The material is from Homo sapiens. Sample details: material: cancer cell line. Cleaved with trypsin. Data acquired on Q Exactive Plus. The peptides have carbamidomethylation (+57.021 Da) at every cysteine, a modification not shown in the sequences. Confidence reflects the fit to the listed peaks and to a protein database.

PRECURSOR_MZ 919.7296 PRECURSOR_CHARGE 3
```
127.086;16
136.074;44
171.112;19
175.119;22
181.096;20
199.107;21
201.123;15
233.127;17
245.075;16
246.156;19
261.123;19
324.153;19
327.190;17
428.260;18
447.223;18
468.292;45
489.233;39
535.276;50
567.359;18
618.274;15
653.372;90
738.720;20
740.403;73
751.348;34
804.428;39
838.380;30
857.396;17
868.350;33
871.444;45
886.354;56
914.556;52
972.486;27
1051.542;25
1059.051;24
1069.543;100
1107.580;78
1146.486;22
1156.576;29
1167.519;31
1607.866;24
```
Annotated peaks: 175.119 y1, 246.156 y2, 751.348 y6, 838.380 y7, 1167.519 y10, 886.354 b9, 428.260 y4-H3PO4, 653.372 y6-H3PO4, 327.190 y6-H3PO4++, 740.403 y7-H3PO4, 871.444 y8-H3PO4, 972.486 y9-H3PO4, 1069.543 y10-H3PO4, 535.276 y10-H3PO4++, 1156.576 y11-H3PO4, 868.350 b9-H2O, 127.086 a2, 171.112 int PT-CO, 181.096 int PT-H2O, 199.107 int PT, 233.127 int PY-CO, 245.075 int DE, 261.123 int PY, 324.153 int PPE, 489.233 int PYID, 618.274 int PYIDE, 136.074 imm Y
Leading candidate: GPPEGSETMPYIDESPTMSPQLS[Phospho]AR (prob. 90%)
Molecular formula: C113H178N29O45PS2
Calculated mass: 2756.1711 Da
Precursor mass error: -1.5 ppm
Explained intensity: 70%
Cleavages seen: 6 of 24
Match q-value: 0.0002
Protein: Active breakpoint cluster region-related protein (ABR, Q12979)
Position in protein: 39-63
Taxon: Homo sapiens